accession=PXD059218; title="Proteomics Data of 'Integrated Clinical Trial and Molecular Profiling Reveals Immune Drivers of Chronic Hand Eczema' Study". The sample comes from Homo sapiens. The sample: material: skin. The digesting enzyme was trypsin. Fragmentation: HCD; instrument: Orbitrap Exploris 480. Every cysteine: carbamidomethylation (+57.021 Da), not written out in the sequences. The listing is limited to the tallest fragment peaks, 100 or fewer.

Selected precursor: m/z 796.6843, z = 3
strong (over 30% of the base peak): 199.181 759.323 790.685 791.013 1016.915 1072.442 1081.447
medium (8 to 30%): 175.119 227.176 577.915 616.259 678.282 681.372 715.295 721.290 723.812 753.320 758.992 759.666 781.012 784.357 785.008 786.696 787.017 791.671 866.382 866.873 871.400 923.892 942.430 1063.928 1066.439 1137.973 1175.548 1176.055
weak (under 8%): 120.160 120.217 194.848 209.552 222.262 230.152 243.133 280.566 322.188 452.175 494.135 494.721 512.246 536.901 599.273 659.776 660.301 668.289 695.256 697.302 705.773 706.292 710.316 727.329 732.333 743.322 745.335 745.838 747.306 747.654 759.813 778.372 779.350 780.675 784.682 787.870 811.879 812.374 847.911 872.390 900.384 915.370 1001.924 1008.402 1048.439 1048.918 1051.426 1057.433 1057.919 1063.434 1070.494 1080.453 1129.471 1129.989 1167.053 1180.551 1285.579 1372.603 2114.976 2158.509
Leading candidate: LLEGEDAHLSSQQASGQSYSSR and a calcium ion in place of two protons (+37.947 Da), position not fixed by the fragments
ID confidence: 90%
Annotated peaks: 175.119 = y(1); 512.246 = y(4); 599.273 = y(5); 727.329 = y(6); 784.357 = y(7); 871.400 = y(8); 942.430 = y(9); 1070.494 = y(10); 1285.579 = y(12); 1372.603 = y(13); 811.879 = y(15)²⁺; 923.892 = y(17)²⁺; 1016.915 = y(19)²⁺; 1081.447 = y(20)²⁺; 721.290 = y(20)³⁺; 1137.973 = y(21)²⁺; 758.992 = y(21)³⁺; 227.176 = b(2); 695.256 = b(6); 452.175 = b(8)²⁺; 659.776 = b(12)²⁺; 723.812 = b(13)²⁺; 759.323 = b(14)²⁺; 710.316 = y(6)-NH3; 1180.551 = y(11)-H2O; 678.282 = y(13)-NH3²⁺; 915.370 = y(17)-NH3²⁺; 1008.402 = y(19)-NH3²⁺; 1072.442 = y(20)-H2O²⁺; 1129.471 = y(21)-NH3²⁺; 715.295 = b(13)-NH3²⁺; 199.181 = a(2); 790.685 = prec-H2O³⁺; 791.013 = prec-NH3³⁺; 243.133 = LE internal; 322.188 = AHL internal; 812.374 = y(15)²⁺ M+1